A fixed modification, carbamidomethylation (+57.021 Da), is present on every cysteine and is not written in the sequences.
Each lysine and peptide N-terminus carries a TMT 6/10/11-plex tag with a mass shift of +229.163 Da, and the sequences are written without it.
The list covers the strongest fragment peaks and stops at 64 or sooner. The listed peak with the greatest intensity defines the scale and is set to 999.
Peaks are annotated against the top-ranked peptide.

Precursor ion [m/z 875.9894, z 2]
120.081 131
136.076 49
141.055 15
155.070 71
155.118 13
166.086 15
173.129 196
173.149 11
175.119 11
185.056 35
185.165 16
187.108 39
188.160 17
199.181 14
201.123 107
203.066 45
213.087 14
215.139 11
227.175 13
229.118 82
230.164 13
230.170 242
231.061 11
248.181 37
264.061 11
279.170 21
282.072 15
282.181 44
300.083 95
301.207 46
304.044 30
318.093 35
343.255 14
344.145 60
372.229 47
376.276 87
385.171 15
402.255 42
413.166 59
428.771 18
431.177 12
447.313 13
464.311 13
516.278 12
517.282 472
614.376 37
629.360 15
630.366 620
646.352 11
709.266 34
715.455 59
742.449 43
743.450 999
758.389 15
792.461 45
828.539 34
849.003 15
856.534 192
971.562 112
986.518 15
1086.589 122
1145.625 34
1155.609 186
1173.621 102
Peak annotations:
ion	m/z
y1 +F	166.086
y2 +L	279.170
b1 +A	301.207
b2 +T	402.255
b3 +D	517.282
b4 +L	630.366
b5 +L	743.450
b6 +L	856.534
b7 +D	971.562
b8 +D	1086.589
b9 +S	1173.621
b9-H2O	1155.609
a5	715.455
a6	828.539
a9	1145.625
int SL-CO	173.129
int DS-H2O	185.056
int VS	187.108
int LL-CO	199.181
int SL	201.123
int DS	203.066
int LL	227.175
int DL	229.118
int DD	231.061
int DDS-H2O	300.083
int DDS	318.093
int LDD	344.145
int LDDS	431.177
imm. F	120.081
intact tag	230.170
Peptide matches:
#1 ATDLLLDDSLVSLF [99%]
PTMs: only the fixed ones | Molecular formula: C77[13C]4H132N15[15N]O26 | Calculated mass: 1749.9603 Da | Error: +2.2 ppm | Share of listed intensity explained: 82% | Source protein: Peroxiredoxin-5, mitochondrial (Prdx5, P99029) | Position in protein: 156-169 | Organism: Mus musculus

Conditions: Source organism: Mus musculus. Sample details: material: liver. The digestion used trypsin. MS instrument: Q Exactive HF.